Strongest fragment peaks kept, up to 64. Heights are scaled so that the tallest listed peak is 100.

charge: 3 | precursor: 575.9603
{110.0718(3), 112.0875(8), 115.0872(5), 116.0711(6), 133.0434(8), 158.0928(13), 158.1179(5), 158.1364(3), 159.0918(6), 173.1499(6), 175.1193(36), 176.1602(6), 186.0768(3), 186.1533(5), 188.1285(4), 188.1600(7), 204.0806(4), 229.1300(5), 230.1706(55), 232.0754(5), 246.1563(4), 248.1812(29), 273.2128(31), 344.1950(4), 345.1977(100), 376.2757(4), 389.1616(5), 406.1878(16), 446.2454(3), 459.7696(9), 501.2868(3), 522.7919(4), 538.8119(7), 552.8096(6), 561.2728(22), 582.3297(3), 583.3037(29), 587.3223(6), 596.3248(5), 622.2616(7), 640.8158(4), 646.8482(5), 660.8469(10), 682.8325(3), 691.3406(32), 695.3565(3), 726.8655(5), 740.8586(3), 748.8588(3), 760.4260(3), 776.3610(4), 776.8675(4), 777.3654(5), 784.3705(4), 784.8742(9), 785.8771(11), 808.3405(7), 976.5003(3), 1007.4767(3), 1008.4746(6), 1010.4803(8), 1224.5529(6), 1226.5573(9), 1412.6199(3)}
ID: [TMT6plex]-N[Deamidated]TDK[TMT6plex]WSEC[Carbamidomethyl]AR
Confidence: 99%
Elemental formula: C67[13C]8H118N18[15N]2O24S
Calculated mass: 1724.8558 Da
Mass error: +1.9 ppm
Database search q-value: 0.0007
Order taken from the database: none
Peak labels:
345.20	b1
230.17	cleaved tag
175.12	y1
691.34	y9++
583.30	y7++
561.27	b3
406.19	y3
158.09	y1-NH3
660.85	b7++
459.77	b4++
133.04	immonium C(cam)
112.09	immonium R-NH3
622.26	y5
808.34	y6
159.09	immonium W
587.32	b6-H2O++
552.81	b5++
389.16	y3-NH3
596.32	b6++
229.13	y2-NH3
232.08	C[Carbamidomethyl]A internal
246.16	y2
640.82	y8++
204.08	C[Carbamidomethyl]A-CO internal
740.86	b8++
446.25	b2
682.83	y9-NH3++

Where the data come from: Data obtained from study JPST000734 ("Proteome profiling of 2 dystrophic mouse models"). Source species: Mus musculus. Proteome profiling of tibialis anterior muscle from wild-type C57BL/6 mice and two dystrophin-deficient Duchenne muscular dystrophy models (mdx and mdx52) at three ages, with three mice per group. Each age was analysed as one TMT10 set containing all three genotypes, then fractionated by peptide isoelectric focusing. Conditions of this sample: strain: C57BL/6 background; material: tibialis anterior muscle; health: mixed: healthy and Duchenne muscular dystrophy models; multiplexed genotypes: wild type, mdx, mdx52 (3 mice each); fraction: IEF fraction 37. Protease used: trypsin. The measurements used Q Exactive as the mass spectrometer and HCD for fragmentation.